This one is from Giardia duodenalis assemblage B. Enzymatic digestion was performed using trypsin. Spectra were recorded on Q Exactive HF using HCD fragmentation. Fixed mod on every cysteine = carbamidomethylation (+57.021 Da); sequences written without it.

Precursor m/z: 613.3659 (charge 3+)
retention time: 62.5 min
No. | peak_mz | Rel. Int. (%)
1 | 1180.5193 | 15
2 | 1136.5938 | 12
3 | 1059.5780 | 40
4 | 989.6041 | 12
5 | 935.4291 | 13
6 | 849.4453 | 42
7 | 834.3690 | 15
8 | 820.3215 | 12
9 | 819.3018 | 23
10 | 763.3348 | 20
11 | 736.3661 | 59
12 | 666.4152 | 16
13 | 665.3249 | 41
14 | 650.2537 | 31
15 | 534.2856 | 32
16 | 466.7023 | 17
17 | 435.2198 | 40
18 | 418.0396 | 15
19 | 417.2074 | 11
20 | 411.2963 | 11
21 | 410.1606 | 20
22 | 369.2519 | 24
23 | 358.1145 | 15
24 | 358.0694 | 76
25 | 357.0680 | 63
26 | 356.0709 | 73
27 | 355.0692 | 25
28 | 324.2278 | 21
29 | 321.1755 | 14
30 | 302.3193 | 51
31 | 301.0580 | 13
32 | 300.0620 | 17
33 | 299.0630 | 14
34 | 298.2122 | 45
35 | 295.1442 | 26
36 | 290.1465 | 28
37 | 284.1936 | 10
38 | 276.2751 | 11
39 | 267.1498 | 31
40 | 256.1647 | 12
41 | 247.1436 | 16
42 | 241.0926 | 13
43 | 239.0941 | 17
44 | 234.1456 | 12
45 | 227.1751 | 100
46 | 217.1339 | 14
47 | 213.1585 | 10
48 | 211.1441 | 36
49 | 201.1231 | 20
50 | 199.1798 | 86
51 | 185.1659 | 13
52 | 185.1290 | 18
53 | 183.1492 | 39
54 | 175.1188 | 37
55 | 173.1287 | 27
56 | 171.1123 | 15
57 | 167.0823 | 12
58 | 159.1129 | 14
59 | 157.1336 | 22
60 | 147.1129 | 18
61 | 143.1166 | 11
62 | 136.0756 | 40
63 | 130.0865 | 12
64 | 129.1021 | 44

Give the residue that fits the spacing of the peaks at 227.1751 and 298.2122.
Subtraction gives 71.0371, which matches the residue mass of alanine (A) (71.0371).

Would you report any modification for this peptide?
Modifications to report: none.

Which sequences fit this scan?
LLAIAPSLPIIAMVGGSSK (0.99)

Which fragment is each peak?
[(227.1751, "b2"), (199.1798, "a2"), (736.3661, "y8"), (298.2122, "b3"), (129.1021, "y1-H2O"), (849.4453, "y9"), (665.3249, "y7"), (435.2198, "y5"), (1059.5780, "y11"), (534.2856, "y6"), (369.2519, "int(LAIA)"), (324.2278, "int(LPI)"), (147.1129, "y1"), (666.4152, "b7"), (321.1755, "y3"), (234.1456, "y2"), (130.0865, "y1-NH3"), (256.1647, "int(AIA)"), (417.2074, "y5-H2O"), (411.2963, "b4")]

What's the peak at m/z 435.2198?
For m/z 435.2198, the assignment is y5: the last 5 residues (GGSSK), charge 1+.